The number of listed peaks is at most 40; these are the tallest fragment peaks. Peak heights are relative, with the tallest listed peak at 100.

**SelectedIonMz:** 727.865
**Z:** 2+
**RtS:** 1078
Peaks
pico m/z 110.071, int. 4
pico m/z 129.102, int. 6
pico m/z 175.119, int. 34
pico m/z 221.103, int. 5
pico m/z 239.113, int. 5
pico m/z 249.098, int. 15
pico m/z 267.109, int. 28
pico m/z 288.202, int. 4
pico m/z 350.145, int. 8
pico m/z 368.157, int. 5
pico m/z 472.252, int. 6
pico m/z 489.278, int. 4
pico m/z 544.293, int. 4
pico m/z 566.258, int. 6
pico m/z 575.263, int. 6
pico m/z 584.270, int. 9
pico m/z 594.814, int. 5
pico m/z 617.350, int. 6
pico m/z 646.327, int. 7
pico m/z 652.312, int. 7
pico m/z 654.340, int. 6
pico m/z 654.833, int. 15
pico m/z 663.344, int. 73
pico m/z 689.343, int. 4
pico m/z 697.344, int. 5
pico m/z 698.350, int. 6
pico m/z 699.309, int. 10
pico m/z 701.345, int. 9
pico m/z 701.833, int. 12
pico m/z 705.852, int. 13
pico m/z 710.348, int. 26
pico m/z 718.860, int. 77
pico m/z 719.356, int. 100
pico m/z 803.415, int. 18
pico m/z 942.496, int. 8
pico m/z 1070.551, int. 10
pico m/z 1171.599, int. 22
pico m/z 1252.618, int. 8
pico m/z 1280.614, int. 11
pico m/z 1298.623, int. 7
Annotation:
- y1 +R, 175.119
- y2 +L, 288.202
- y4 +NS, 489.278
- y6 +WQ, 803.415
- y8++ +QR, 544.293
- y9++ +T, 594.814
- y10++ +H, 663.344
- b2 +EH, 267.109
- b3 +T, 368.157
- b5 +QR, 652.312
- b9++, 584.270
- b10 +L, 1280.614
- y4-NH3, 472.252
- y7-NH3, 942.496
- y8-NH3, 1070.551
- y9-NH3, 1171.599
- y10-H2O++, 654.340
- y10-NH3++, 654.833
- b2-H2O, 249.098
- b3-H2O, 350.145
- b9-H2O++, 575.263
- a2, 239.113
- a10, 1252.618
- parent-H2O++, 718.860
- parent-NH3++, 719.356
- H immonium, 110.071
Proposed peptide: EHTQRWQNSLR
Probability correct: 0.99
Mods: none | Elemental formula: C61H95N23O19 | Calculated mass: 1453.7175 Da | Bond coverage: 7 of 10 | Stretches of unproven order: Q4-R5, W6-Q7, N8-S9

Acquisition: Conditions of this sample: run type: standard. Fragmented using HCD. No biological sample was used; the peptides were synthesised.